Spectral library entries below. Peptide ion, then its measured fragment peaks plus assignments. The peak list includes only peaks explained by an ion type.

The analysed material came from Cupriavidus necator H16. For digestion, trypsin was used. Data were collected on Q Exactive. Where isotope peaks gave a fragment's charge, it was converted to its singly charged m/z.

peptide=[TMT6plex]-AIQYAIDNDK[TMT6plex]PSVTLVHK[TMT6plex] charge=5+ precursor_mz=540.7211
101.072 [14%] Q immonium
110.072 [34%] H immonium
136.077 [88%] Y immonium
185.093 [7%] internal PS
201.124 [7%] internal VT
215.140 [6%] internal TL
229.120 [5%] internal ID
230.172 [74%] intact tag
273.214 [8%] a1+
301.209 [26%] b1+
376.278 [81%] y1+
386.298 [7%] a2+
414.294 [40%] b2+
473.297 [6%] internal DK[TMT6plex]
513.337 [100%] y2+
542.352 [94%] b3+
587.336 [6%] internal NDK[TMT6plex]
612.406 [37%] y3+
677.420 [6%] a4+
702.366 [14%] internal DNDK[TMT6plex]
705.414 [39%] b4+
725.491 [15%] y4+
776.453 [20%] b5+
826.538 [10%] y5+
1109.693 [15%] y8+
1466.952 [12%] y9+
1696.021 [7%] y11+
1811.046 [17%] y12+
1924.137 [9%] y13+
Probability correct: 99%

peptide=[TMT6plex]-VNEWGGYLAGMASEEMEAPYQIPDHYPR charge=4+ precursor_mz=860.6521
101.072 [5%] Q immonium
102.056 [7%] E immonium
104.054 [14%] M immonium
110.072 [9%] H immonium
136.077 [100%] Y immonium
159.093 [9%] W immonium
169.098 [4%] internal AP
175.120 [11%] y1+
201.088 [4%] internal EA
213.088 [4%] internal PD
217.084 [9%] internal SE
230.172 [20%] intact tag
233.130 [7%] internal PY-CO
242.151 [7%] internal QI
261.092 [7%] internal EM
261.125 [6%] internal PY
272.174 [15%] y2+
301.131 [5%] internal HY
329.241 [6%] b1+
332.129 [4%] internal MEA
346.127 [9%] internal SEE
389.185 [19%] internal PYQ
435.237 [9%] y3+
443.282 [4%] b2+
513.211 [4%] internal PDHY
544.330 [3%] a3+
572.295 [42%] y4+
572.328 [10%] b3+
758.408 [11%] b4+
784.377 [60%] y6+
815.427 [13%] b5+
844.450 [4%] a6+
855.418 [4%] b6-NH3+
872.450 [81%] b6+
897.459 [13%] y7+
1007.518 [25%] y8-H2O+
1025.515 [8%] y8+
1035.513 [83%] b7+
1148.600 [22%] b8+
1188.575 [6%] y9+
1219.635 [10%] b9+
1276.655 [15%] b10+
1285.638 [67%] y10+
1356.674 [19%] y11+
Probability correct: 99%